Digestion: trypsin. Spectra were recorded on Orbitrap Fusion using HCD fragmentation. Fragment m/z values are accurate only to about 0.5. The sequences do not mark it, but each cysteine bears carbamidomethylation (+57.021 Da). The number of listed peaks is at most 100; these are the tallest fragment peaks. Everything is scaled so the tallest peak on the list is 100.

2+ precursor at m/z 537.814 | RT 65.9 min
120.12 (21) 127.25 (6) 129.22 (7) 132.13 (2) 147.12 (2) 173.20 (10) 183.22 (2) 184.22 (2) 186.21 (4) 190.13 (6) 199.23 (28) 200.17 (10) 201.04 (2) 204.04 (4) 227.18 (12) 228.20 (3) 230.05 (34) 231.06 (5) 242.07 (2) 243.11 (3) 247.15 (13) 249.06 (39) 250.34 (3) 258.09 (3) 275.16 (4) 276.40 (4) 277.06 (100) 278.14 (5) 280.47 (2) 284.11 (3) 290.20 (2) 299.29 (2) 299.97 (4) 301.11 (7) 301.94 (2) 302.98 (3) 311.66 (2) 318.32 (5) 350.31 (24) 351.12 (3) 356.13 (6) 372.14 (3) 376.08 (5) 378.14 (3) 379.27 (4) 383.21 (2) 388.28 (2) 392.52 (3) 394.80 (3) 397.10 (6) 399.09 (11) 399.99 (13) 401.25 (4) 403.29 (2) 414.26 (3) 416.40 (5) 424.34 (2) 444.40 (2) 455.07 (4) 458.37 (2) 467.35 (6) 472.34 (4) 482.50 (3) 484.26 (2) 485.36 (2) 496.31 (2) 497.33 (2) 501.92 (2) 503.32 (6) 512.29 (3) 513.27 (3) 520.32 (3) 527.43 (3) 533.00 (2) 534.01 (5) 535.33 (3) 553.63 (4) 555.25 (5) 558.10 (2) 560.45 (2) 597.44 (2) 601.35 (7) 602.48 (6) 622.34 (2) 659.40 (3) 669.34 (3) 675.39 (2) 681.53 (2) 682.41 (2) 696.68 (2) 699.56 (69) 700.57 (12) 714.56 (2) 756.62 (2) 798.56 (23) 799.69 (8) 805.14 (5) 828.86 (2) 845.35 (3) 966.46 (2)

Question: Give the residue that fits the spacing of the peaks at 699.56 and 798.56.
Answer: A gap of 99.00 fits valine (V), residue mass 99.07.

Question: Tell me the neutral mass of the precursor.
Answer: The calculation (m/z − 1.00728) × 2 returns 1073.613 Da.

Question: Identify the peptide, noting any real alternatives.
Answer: FEVPVSIGVK
Confidence: confident, 99%
Close rivals: -

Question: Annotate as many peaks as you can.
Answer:
b2 277.06
y7 699.56
a2 249.06
y7^2 350.31
y8 798.56
y8^2 399.99
y7 isotope 700.57
y8 isotope 799.69
y5 503.32
y4 416.40
b3 376.08
b6 659.40
y7-H2O 681.53
y5-H2O 485.36
y1 147.12

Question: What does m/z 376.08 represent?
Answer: Peak m/z 376.08 -> b3: the first 3 residues (FEV), charge 1+.

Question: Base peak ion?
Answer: Ion: b2. m/z: 277.06. Corresponds to the first 2 residues (FE), charge 1+.

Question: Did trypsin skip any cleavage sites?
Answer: The peptide contains none.